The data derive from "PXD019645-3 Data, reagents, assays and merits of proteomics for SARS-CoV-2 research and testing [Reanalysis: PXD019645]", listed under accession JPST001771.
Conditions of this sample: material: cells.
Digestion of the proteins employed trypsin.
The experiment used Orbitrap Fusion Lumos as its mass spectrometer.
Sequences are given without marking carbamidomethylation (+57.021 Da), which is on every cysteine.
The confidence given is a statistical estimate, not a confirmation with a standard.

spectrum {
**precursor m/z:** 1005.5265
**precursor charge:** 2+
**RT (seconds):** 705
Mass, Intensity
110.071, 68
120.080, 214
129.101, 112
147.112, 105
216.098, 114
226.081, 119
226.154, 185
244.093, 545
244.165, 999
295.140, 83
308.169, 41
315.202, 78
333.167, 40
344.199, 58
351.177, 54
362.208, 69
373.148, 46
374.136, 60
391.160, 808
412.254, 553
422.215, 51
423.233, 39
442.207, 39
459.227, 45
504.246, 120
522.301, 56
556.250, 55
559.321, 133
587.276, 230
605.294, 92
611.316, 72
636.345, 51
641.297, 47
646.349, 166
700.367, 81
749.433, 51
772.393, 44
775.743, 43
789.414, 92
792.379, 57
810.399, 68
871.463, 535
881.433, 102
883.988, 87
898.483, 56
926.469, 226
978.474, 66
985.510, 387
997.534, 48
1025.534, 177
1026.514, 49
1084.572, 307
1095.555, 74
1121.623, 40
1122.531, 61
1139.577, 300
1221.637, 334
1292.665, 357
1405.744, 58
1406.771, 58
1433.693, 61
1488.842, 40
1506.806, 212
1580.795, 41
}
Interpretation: NEFITLAHVNPQSFPAPK (high, 99%)
Elemental formula: C93H140N24O26
Error: +0.7 ppm
Bond coverage: 15 of 17
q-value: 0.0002
Order taken from the database: N1-E2, P11-Q12
Fragment ions: 110.071 -> imm(H); 120.080 -> imm(F); 129.101 -> y(1)-H2O; 147.112 -> y(1); 216.098 -> a(2); 226.081 -> b(2)-H2O; 226.154 -> y(2)-H2O; 244.093 -> b(2); 244.165 -> y(2); 308.169 -> int(AHV); 315.202 -> y(3); 344.199 -> int(FIT-H2O); 351.177 -> int(HVN); 362.208 -> int(FIT); 373.148 -> b(3)-H2O; 374.136 -> b(3)-NH3; 391.160 -> b(3); 412.254 -> y(4); 422.215 -> int(AHVN); 423.233 -> int(TLAH); 504.246 -> b(4); 559.321 -> y(5); 587.276 -> b(5)-H2O; 605.294 -> b(5); 611.316 -> y(11)^2; 646.349 -> y(6); 700.367 -> b(6)-H2O; 772.393 -> b(7)-NH3; 789.414 -> b(7); 871.463 -> y(8); 883.988 -> y(16)^2; 926.469 -> b(8); 985.510 -> y(9); 1025.534 -> b(9); 1084.572 -> y(10); 1139.577 -> b(10); 1221.637 -> y(11); 1292.665 -> y(12); 1405.744 -> y(13); 1433.693 -> b(13)-H2O; 1506.806 -> y(14); 1580.795 -> b(14)-H2O